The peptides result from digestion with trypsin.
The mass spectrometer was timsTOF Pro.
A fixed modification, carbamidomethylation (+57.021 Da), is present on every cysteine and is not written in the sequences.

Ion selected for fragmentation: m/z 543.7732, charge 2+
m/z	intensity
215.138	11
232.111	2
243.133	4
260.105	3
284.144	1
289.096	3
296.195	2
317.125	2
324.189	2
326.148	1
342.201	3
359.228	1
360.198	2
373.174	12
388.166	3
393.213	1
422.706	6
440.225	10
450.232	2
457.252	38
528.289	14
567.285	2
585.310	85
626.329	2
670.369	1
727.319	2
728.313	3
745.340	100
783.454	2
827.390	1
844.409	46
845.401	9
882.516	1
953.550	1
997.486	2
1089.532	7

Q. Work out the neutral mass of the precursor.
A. 1085.532 Da, obtained as 2 × (m/z − 1.00728).

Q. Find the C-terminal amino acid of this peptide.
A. Arginine, i.e. R.

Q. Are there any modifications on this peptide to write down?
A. Modifications to report: none.

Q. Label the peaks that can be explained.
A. y3 at 360.198 | y4 at 457.252 | y5 at 528.289 | y6 at 585.310 | y7 at 745.340 | y7^2 at 373.174 | y8 at 844.409 | y8^2 at 422.706 | b2 at 243.133 | b3 at 342.201 | y4-NH3 at 440.225 | y7-NH3 at 728.313 | y8-NH3 at 827.390 | b3-H2O at 324.189 | a2 at 215.138 | int(VC-CO) at 232.111 | int(VC) at 260.105 | int(CGA) at 289.096 | int(VCG) at 317.125 | int(VCGA) at 388.166

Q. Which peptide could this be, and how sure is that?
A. EIVCGAPNAR [confident]

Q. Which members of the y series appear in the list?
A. y3, y4, y5, y6, y7 and y8.

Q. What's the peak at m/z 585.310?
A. Ion: y6. m/z: 585.310. Corresponds to the last 6 residues (GAPNAR), charge 1+.

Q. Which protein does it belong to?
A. Phenylalanine--tRNA ligase beta subunit (pheT, Q9A9E5), residues 75 to 84.